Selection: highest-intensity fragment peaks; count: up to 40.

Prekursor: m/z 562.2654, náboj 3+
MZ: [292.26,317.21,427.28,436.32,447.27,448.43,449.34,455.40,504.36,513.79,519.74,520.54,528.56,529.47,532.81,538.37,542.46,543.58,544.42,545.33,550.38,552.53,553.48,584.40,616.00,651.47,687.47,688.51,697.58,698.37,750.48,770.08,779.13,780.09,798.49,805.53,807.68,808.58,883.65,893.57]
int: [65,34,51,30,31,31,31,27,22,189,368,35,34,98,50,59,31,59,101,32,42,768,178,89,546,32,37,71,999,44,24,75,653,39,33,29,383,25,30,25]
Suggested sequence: AGYYTGEETEPSRPK
Match probability: 0.90
PTMs: none
Formula: C73H109N19O27
Precursor mass error: +0.2 ppm
Intensity explained: 57%
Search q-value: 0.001
Neutral mass: 1683.774 Da
Interpreted peaks: 584.40 (y5); 616.00 (y11^2); 697.58 (y12^2 +Y); 779.13 (y13^2 +Y); 519.74 (y13^3); 807.68 (y14^2 +G); 292.26 (b3 +AGY); 436.32 (b8^2)

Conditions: Sample conditions: run type: fraction series; organism: Methanosaeta and Candidatus Velamenicoccus archaeovorus (enrichment culture); material: cells; medium: methanogenic medium with limonene as carbon source; fraction: gel slice 10. The protein sample was treated with trypsin for digestion. Measured on LTQ Orbitrap Velos (CID). Fragment tolerance: 0.5 m/z.